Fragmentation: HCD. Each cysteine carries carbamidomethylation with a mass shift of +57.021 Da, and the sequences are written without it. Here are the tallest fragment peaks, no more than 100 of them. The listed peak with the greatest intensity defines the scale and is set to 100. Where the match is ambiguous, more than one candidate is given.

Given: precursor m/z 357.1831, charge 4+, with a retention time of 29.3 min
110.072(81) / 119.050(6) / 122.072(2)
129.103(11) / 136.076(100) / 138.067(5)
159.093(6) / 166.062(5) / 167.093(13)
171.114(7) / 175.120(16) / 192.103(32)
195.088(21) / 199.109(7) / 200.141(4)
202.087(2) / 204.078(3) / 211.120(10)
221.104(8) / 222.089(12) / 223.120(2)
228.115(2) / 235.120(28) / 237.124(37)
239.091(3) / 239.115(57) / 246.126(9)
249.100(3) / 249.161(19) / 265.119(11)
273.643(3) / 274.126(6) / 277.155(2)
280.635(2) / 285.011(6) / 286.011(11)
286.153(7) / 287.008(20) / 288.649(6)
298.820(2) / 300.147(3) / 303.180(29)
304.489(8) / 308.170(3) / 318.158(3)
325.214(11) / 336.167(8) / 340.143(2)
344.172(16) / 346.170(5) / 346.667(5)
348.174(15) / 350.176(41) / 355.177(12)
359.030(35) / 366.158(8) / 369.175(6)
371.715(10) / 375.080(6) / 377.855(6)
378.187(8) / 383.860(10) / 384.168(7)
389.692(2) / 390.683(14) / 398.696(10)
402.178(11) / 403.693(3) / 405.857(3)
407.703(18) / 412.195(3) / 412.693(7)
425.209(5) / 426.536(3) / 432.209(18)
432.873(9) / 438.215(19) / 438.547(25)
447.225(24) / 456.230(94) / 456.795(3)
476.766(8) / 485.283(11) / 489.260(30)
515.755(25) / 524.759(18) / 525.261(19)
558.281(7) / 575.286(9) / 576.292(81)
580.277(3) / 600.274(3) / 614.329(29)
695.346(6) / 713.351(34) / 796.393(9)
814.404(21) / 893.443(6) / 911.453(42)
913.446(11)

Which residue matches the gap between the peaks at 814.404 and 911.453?
The residue matching the gap of 97.049 is proline (P), residue mass 97.053.

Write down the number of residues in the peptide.
A total of 11 residues.

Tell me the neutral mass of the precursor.
From (m/z − 1.00728) × 4 we get 1424.703 Da.

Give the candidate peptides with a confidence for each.
LYTHPTHSWQR
Conf.: very high, 99%

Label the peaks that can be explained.
136.076 (immonium Y), 456.230 (y7^2), 110.072 (immonium H), 576.292 (y4), 239.115 (int. TH), 911.453 (y7), 350.176 (y8^3), 237.124 (int. YT-CO), 489.260 (y3), 303.180 (y2), 235.120 (int. HP), 515.755 (y8-H2O^2), 438.547 (y10^3 M+1), 447.225 (y7-H2O^2), 814.404 (y6), 249.161 (a2), 438.215 (y10^3), 525.261 (y8^2 M+1), 407.703 (y6^2), 524.759 (y8^2), 175.120 (y1), 402.178 (int. YTH), 265.119 (int. YT), 211.120 (int. TH-CO), 383.860 (y9^3), 398.696 (y6-H2O^2), 796.393 (y6-H2O), 575.286 (y9^2), 304.489 (y7^3), 221.104 (int. TH-H2O), 336.167 (int. THP), 384.168 (int. YTH-H2O), 171.114 (int. PT-CO), 199.109 (int. PT), 558.281 (y4-H2O), 286.153 (y2-NH3), 893.443 (y7-H2O), 288.649 (y4^2), 159.093 (immonium W), 318.158 (int. THP-H2O), 277.155 (b2)

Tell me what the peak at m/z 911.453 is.
m/z 911.453 = y7; the last 7 residues (PTHSWQR), charge 1+.

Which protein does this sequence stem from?
Sialidase-2 (NEU2, Q9Y3R4), residues 294 to 304.

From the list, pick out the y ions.
y1, y2, y3, y4, y6, y7, y8, y9 and y10.

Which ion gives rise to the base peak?
m/z 136.076 is assigned as immonium Y, that is, the immonium ion of tyrosine.